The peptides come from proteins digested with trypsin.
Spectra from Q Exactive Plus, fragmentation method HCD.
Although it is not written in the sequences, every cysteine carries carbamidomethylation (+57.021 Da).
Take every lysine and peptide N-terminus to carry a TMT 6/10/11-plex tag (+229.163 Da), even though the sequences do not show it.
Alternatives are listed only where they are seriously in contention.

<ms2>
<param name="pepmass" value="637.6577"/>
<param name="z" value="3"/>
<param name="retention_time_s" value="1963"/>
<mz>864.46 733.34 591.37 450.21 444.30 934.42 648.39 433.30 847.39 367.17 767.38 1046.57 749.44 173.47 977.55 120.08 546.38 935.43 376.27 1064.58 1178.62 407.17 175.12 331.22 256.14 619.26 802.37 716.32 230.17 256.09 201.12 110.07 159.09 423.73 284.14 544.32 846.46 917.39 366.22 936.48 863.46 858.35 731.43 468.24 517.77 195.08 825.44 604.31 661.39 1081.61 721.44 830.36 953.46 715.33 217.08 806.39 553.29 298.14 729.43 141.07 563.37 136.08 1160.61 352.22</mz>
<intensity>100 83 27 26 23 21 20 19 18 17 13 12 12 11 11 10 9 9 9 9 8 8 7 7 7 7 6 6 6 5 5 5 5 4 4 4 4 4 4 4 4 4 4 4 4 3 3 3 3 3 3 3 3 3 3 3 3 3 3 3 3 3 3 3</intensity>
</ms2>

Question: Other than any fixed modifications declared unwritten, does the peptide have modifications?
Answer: No modification to report.

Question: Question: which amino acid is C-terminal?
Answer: Arginine [R].

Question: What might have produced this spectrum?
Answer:
#1 TLFGTDLSNPWGSMR (99%)

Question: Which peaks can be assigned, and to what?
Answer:
175.12 y1
450.21 y4
733.34 y6
367.17 y6 2+
847.39 y7
934.42 y8
331.22 b1
444.30 b2
591.37 b3
648.39 b4
749.44 b5
864.46 b6
977.55 b7
1064.58 b8
1178.62 b9
619.26 y5-NH3
715.33 y6-H2O
716.32 y6-NH3
830.36 y7-NH3
917.39 y8-NH3
731.43 b5-H2O
846.46 b6-H2O
1046.57 b8-H2O
1160.61 b9-H2O
563.37 a3
721.44 a5
201.12 int LS
217.08 int TD
256.14 int PW-CO
284.14 int PW
120.08 immonium F
159.09 immonium W
230.17 intact tag

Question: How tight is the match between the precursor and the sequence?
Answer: Theoretical m/z = 637.6593, thus error = -2.4 ppm.

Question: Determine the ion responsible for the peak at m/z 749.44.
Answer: The ion b5 accounts for m/z 749.44: the first 5 residues (TLFGT), charge 1+.